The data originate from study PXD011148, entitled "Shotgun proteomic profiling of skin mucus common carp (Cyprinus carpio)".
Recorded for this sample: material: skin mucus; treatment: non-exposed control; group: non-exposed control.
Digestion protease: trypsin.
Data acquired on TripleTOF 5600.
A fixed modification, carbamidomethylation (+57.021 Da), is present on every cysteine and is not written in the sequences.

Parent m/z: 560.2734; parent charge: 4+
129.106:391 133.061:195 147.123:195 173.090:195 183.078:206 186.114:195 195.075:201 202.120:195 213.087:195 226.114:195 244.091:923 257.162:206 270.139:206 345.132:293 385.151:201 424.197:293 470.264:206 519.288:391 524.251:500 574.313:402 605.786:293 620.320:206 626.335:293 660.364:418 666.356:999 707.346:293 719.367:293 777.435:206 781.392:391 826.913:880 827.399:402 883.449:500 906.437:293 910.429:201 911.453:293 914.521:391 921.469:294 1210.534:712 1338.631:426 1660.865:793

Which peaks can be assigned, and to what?
519.288: y(4), 666.356: y(5), 781.392: y(6), 910.429: y(7), 524.251: y(8)^2, 1210.534: y(9), 605.786: y(9)^2, 1338.631: y(10), 826.913: y(13)^2, 883.449: y(14)^2, 213.087: b(2)-17, 202.120: a(2)

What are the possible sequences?
TQDQISNIKYHEDFEKSR (99%)

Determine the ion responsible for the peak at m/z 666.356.
m/z: 666.356 | Ion: y(5) | Description: the last 5 residues (FEKSR), charge 1+

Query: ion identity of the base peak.
The annotation at m/z 666.356 is y(5), which stands for the last 5 residues (FEKSR), charge 1+.

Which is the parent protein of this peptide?
LIM and SH3 domain protein 1 (LOC109059497, A0A9Q9V279), residues 196 to 213; the same sequence is also encoded elsewhere (other genes: 2).